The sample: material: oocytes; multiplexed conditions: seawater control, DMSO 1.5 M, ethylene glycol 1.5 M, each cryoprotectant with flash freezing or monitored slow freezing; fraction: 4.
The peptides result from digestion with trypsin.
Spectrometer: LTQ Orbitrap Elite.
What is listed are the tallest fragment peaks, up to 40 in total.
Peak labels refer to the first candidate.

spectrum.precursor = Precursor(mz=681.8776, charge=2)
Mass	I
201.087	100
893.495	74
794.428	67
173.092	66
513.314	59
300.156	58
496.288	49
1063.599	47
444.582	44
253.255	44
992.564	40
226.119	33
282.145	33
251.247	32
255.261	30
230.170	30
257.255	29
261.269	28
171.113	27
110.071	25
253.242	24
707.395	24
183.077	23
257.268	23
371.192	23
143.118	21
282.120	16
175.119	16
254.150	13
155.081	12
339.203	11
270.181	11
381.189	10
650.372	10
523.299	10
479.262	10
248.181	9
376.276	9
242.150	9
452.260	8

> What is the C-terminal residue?
R = arginine.

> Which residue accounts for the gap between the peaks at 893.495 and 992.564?
Between the peaks lies a gap of 99.069, matching valine (V), for which the residue mass is 99.068.

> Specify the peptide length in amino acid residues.
It contains 13 residues.

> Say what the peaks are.
ion	m/z
imm(H)	110.071
internal AV-CO	143.118
internal AV	171.113
a2	173.092
y1	175.119
b2-H2O	183.077
b2	201.087
internal PQ	226.119
internal QI	242.150
internal VAV	270.181
internal SGH	282.120
b3-H2O	282.145
b3	300.156
internal PQI	339.203
b4	371.192
internal VSGH	381.189
y4-NH3	496.288
y4	513.314
y10-H2O++	523.299
y5	650.372
y6	707.395
y7	794.428
y8	893.495
y9	992.564
y10	1063.599

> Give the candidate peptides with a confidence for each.
EAVAVVSGHPQIR (near certain, 99%)

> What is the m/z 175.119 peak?
It is y1 at m/z 175.119: the last residue (R), charge 1+.

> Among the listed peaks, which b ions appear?
b2, b3 and b4.